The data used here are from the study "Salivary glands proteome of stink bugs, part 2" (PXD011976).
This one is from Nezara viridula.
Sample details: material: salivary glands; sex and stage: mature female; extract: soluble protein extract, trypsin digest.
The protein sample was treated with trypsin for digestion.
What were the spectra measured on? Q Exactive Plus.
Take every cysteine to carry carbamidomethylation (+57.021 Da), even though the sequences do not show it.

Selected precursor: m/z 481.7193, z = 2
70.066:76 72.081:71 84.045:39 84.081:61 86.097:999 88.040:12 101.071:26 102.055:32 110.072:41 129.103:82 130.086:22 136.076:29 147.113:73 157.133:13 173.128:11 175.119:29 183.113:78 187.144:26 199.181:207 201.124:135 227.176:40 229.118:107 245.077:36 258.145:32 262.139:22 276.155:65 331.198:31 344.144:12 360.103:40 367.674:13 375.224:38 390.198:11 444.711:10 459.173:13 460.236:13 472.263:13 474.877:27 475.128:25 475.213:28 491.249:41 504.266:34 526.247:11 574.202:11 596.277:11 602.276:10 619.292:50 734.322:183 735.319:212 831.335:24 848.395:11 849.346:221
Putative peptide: LDDDEVEK
Estimated probability: 99%
Alternatives: none found
Modified residues: none; Elemental formula: C39H63N9O19; Share of listed intensity explained: 70%; Cleavages seen: 7 of 7; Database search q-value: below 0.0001; Protein match: PSP proline-rich domain-containing protein (NEZAVI_LOCUS9604, A0A9P0HEU2); Residues: 842-849; Measured neutral mass: 961.424 Da; Residues whose order the peaks leave open: none
Matched peaks: immonium V (72.081), immonium E-18 (84.045), immonium K-17 (84.081), immonium L/I (86.097), immonium D (88.040), immonium E (102.055), y1-18 (129.103), y1-17 (130.086), y1 (147.113), a2 (201.124), b2 (229.118), int(DE) (245.077), y2-18 (258.145), y2 (276.155), b3 (344.144), int(DDE) (360.103), y3 (375.224), b4 (459.173), int(DDDE) (475.128), y4 (504.266), y5 (619.292), y6 (734.322), y7-18 (831.335), y7 (849.346)
Probable second peptide in the scan: LIDETQDK, 2+, precursor 481.24. Ions: b2 (227.176), y2 (262.139), y3 (390.198), y4 (491.249), y6 (735.319), y7 (848.395)